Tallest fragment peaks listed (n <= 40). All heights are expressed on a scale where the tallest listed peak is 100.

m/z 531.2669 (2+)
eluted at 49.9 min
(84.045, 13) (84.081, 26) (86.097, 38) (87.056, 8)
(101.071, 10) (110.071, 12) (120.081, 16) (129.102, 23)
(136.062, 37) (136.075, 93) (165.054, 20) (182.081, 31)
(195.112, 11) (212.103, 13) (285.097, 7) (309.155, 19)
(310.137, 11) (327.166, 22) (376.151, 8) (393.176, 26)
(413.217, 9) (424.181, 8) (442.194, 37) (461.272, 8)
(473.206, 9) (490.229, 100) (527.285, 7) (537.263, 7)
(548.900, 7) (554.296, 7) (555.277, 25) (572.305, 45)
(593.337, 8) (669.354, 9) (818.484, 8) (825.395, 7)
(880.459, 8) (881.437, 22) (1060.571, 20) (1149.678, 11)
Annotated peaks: 84.045 immonium Q-17, 84.081 immonium K-17, 86.097 immonium L/I, 87.056 immonium N, 101.071 immonium Q, 136.075 immonium Y, 182.081 y(1), 195.112 internal-PP, 212.103 internal-PN, 309.155 internal-PPN, 376.151 y(3)-17, 393.176 y(3), 473.206 y(4)-17, 490.229 y(4), 554.296 b(5)-18, 555.277 b(5)-17, 572.305 b(5), 669.354 b(6), 880.459 b(8)
Assignment: KSDLQPPNY
Estimated probability: 90%
Modified residues: none
Theoretical neutral mass: 1060.5189 Da
Precursor mass error: +0.3 ppm
Intensity explained: 62%
Cleavages seen: 3 of 8
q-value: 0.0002
Source protein: TOM1-like protein 1 (TOM1L1, O75674)
Residues: 433-441
Protein's organism: Homo sapiens
Measured neutral mass: 1060.519 Da

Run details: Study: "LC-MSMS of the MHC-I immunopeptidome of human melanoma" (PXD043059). Taxonomy: Homo sapiens. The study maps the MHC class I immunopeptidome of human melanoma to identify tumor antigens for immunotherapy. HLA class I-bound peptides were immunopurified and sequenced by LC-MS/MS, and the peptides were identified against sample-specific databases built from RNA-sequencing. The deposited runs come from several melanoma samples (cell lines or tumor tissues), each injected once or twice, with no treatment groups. The workflow contained no protease digestion step. Source instrument: orbitrap.